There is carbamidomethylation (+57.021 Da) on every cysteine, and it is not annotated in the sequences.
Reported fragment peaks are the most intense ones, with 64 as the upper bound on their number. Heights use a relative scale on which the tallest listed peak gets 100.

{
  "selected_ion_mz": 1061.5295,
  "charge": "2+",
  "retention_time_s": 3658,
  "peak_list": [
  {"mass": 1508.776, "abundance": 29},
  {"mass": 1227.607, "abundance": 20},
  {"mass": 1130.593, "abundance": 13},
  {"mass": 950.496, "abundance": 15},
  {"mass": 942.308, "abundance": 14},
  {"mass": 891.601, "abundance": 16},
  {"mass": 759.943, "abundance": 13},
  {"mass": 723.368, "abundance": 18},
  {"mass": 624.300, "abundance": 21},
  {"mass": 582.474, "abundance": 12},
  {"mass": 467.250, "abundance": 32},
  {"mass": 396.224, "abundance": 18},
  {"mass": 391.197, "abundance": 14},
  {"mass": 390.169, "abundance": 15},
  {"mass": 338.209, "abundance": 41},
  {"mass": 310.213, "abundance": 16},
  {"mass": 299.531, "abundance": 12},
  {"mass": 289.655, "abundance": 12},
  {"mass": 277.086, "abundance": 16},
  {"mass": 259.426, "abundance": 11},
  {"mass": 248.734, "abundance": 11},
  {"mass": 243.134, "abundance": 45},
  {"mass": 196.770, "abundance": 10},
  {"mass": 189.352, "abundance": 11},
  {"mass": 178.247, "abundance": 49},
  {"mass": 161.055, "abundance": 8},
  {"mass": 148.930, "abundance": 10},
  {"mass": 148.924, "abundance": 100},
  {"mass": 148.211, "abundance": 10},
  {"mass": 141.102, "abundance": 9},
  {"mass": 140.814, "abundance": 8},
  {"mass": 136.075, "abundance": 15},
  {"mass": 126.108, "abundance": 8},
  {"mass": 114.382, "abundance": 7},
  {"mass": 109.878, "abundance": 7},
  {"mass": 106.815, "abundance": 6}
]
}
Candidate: [-17.0265]-QLIEM[+15.9949]PALNYQVVNEYAK (90%)
Modifications: cyclisation to pyroglutamate on the N-terminus and oxidation on M5; Chemical formula: C96H148N22O30S; Precursor error: -0.4 ppm; Intensity explained: 38%; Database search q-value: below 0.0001
Explained peaks: b3 338.209 | b4 467.250 | y13 1508.776 | y5 624.300 | y10 1227.607 | internal PALN 396.224 | y6 723.368 | a3 310.213 | y8 950.496 | Imm-Y 136.075 | internal IEM[+15.9949] 390.169 | internal LNY 391.197

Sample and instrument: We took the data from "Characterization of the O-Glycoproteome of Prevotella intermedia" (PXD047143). The sample comes from Prevotella intermedia ATCC 25611 = DSM 20706. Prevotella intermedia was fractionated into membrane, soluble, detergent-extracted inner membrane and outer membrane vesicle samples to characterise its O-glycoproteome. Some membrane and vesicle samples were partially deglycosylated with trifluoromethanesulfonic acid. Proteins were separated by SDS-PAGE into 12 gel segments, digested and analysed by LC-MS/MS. Sample conditions: strain: ATCC 25611. Proteins were proteolysed with trypsin. Acquisition was done on Orbitrap Fusion Lumos.